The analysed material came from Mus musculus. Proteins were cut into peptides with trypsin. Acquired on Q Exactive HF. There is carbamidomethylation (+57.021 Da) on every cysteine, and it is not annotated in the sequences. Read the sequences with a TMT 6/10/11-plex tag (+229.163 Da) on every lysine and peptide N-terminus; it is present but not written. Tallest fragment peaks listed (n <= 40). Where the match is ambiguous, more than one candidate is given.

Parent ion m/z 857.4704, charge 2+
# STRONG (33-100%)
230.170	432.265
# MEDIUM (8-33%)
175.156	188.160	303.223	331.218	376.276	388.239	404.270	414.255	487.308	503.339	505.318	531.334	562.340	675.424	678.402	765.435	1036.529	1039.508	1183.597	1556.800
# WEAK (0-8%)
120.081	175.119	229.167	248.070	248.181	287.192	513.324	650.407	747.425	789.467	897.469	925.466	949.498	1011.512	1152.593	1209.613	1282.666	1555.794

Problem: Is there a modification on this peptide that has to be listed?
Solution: The answer is no.

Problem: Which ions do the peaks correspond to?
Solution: 230.170 [tag ion], 432.265 [b2], 376.276 [y1], 562.340 [y3], 531.334 [b3], 331.218 [b1], 678.402 [b4], 503.339 [a3], 303.223 [a1], 1039.508 [b7], 1036.529 [y7], 675.424 [y4], 414.255 [b2-H2O], 487.308 [y2-H2O], 765.435 [b5], 404.270 [a2], 1183.597 [y8], 505.318 [y2], 789.467 [y5], 513.324 [b3-H2O], 650.407 [a4], 949.498 [y6], 120.081 [F immonium], 1011.512 [a7], 897.469 [a6], 747.425 [b5-H2O], 1152.593 [b8], 925.466 [b6], 1282.666 [y9], 1209.613 [b9], 248.070 [int SC]

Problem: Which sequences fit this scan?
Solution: TTVFSCNLGEK
How sure: 0.99
Also possible: none in contention

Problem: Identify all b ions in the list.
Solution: b1, b2, b3, b4, b5, b6, b7, b8 and b9.

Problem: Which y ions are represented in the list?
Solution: y1, y2, y3, y4, y5, y6, y7, y8 and y9.

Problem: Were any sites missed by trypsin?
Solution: It has none.

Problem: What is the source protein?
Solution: Fatty acid-binding protein 5 (Fabp5, Q05816), residues 62 to 72.